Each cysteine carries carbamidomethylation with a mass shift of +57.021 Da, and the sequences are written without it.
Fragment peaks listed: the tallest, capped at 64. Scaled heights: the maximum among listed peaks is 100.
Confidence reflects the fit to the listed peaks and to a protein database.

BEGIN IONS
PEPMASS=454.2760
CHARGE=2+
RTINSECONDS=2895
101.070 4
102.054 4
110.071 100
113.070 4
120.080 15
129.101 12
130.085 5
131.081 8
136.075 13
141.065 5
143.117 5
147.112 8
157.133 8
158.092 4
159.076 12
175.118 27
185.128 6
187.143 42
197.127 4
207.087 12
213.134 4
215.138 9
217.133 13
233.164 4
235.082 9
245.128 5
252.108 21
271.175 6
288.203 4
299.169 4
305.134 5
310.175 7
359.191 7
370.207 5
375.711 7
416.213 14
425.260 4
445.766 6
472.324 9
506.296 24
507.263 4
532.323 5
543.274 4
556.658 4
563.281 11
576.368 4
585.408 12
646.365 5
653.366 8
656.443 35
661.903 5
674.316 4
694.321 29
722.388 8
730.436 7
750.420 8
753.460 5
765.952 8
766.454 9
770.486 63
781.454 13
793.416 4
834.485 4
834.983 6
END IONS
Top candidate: HNALALIR
Chance of being right: 99%
Mods: none
Molecular formula: C40H70N14O10
Mass error: -2.7 ppm
Backbone bonds with an ion: 7 of 7
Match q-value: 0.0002
From protein: Peroxisomal bifunctional enzyme (EHHADH, Q08426)
Protein positions: 8-15
Precursor neutral mass: 906.537 Da
Cleavage: one end was not made by the enzyme
Ions assigned: 110.071 is Imm-H, 770.486 is y7, 656.443 is y6, 175.118 is y1, 252.108 is b2, 585.408 is y5, 472.324 is y4, 235.082 is b2-17, 157.133 is int(AL-28), 185.128 is int(AL), 445.766 is precursor-17^2, 271.175 is y2-17, 305.134 is b3-18, 370.207 is int(NALA), 753.460 is y7-17, 158.092 is y1-17, 507.263 is b5, 288.203 is y2, 299.169 is int(NAL)

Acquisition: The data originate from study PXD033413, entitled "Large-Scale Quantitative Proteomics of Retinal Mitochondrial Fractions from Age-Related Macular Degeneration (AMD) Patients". In terms of species, the sample is from Homo sapiens. Experimental condition: material: retinal pigment epithelium, organelle-enriched fraction; clinical group: early AMD (Minnesota Grading System stage 2). Cleavage enzyme: trypsin. Spectra were acquired on Orbitrap Fusion Lumos.